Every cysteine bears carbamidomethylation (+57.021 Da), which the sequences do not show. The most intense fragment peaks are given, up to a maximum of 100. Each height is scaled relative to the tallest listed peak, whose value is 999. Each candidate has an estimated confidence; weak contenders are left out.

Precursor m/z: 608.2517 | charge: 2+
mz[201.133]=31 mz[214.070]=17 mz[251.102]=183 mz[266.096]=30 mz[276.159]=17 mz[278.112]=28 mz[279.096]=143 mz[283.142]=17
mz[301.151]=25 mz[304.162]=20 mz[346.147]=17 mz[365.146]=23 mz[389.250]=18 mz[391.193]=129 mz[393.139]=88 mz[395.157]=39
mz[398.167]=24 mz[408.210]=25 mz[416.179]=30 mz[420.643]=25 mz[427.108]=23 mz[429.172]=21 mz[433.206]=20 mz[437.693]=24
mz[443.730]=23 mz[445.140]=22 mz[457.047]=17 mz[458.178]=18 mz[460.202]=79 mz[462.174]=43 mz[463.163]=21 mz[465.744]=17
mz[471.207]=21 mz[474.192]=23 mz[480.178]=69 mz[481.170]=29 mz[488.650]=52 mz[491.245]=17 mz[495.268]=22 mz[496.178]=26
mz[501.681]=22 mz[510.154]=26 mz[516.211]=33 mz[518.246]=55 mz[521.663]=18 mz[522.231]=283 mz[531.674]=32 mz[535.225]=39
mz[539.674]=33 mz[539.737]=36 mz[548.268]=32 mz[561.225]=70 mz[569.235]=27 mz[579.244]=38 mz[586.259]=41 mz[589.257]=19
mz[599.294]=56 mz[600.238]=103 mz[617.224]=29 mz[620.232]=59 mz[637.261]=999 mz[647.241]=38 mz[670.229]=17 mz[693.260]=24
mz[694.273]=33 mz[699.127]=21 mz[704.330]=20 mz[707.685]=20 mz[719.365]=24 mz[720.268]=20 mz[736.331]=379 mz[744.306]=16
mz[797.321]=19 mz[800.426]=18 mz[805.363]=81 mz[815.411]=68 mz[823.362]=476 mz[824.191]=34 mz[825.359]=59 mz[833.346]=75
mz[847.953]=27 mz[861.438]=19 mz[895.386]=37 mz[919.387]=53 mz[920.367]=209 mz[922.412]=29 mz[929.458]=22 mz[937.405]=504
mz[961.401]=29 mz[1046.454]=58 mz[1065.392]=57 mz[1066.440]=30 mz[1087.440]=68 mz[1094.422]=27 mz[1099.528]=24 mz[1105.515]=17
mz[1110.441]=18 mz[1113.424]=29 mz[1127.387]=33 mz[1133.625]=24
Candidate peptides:
* DYNSVDMSER, confident
Chemical formula: C48H74N14O21S | Monoisotopic mass: 1214.4874 Da | Error: +1.2 ppm | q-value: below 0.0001 | Observed mass: 1214.489 Da | Residues whose order the peaks leave open: D1-Y2, E9-R10
Peak annotations: 304.162: y2+ | 391.193: y3+ | 522.231: y4+ | 637.261: y5+ | 736.331: y6+ | 823.362: y7+ | 937.405: y8+ | 279.096: b2+ | 393.139: b3+ | 480.178: b4+ | 579.244: b5+ | 694.273: b6+ | 620.232: y5-NH3+ | 805.363: y7-H2O+ | 919.387: y8-H2O+ | 920.367: y8-NH3+ | 460.202: y8-H2O++ | 561.225: b5-H2O+ | 251.102: a2+ | 365.146: a3+ | 278.112: int. YN | 283.142: int. NSV-H2O | 301.151: int. NSV | 416.179: int. NSVD

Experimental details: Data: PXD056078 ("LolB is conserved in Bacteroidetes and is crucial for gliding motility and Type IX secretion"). The sample was taken from Flavobacterium johnsoniae. Protein cleavage by trypsin. Spectra were acquired on timsTOF Pro.